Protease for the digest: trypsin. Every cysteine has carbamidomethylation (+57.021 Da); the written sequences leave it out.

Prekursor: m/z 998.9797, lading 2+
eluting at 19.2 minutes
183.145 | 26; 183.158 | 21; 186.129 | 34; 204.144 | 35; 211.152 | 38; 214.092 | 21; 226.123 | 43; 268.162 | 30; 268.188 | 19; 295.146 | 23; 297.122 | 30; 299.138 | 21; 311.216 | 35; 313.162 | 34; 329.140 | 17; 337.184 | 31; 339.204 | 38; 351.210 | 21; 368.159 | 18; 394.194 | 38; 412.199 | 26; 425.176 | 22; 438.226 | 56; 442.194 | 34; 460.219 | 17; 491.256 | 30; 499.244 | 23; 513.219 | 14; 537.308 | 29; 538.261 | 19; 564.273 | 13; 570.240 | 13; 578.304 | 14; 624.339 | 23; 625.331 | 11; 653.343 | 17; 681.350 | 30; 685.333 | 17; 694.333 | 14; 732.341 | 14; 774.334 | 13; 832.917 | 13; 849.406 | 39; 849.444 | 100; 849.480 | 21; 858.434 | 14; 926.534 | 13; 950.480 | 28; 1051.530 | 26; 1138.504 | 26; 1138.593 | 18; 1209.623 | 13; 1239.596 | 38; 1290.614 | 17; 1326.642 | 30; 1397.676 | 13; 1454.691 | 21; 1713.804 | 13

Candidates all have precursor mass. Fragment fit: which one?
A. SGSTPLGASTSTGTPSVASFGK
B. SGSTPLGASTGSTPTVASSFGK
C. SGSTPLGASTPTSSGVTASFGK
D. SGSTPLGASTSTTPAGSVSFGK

(D)

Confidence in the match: high, 99%
Peak assignments: int PLG 268.162 | int PLGA 339.204 | y3 351.210 | y4 438.226 | int PAGSVS 499.244 | y5 537.308 | y6 624.339 | b8-H2O 653.343 | y7 681.350 | y18++ 832.917 | y9 849.444 | y10 950.480 | y11 1051.530 | y12 1138.593 | y13 1239.596 | y14 1326.642 | y15 1397.676 | y16 1454.691